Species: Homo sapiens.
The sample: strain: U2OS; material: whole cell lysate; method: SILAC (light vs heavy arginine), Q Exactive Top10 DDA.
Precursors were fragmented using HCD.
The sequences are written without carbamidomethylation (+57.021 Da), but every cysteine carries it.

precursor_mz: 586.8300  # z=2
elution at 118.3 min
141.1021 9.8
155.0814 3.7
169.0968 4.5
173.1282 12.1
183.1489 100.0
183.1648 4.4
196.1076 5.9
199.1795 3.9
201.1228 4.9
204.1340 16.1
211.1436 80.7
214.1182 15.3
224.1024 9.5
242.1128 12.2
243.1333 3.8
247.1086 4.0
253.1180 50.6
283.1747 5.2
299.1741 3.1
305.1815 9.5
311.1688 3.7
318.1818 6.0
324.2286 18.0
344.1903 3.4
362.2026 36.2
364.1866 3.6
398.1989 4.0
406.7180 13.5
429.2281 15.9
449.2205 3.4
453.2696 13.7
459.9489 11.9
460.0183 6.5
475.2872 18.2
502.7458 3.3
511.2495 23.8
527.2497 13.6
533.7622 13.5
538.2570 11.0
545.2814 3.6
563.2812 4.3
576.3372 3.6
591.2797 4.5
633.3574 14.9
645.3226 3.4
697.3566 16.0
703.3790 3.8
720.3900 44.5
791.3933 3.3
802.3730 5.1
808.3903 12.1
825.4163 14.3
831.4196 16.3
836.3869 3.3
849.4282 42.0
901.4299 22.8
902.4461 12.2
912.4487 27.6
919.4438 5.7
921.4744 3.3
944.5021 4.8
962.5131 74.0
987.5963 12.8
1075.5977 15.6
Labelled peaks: a(2) 183.15, y(2) 204.13, b(2) 211.14, LE internal 243.13, y(3) 305.18, b(3) 324.23, y(4)-H2O 344.19, y(4) 362.20, b(4) 453.27, y(5) 475.29, y(6) 576.34, y(7) 633.36, y(8) 720.39, y(9)-H2O 831.42, y(9) 849.43, y(10)-H2O 944.50, y(10) 962.51, y(11) 1075.60
Matches:
#1 PLLESGTLGTKG [99%]
Mods: none
Elemental formula: C51H89N13O18
Precursor error: +0.5 ppm
Bond coverage: 10 of 11
Protein match: Ubiquitin-like modifier-activating enzyme 1 (UBA1, P22314)
Organism: Homo sapiens
Measured neutral mass: 1171.645 Da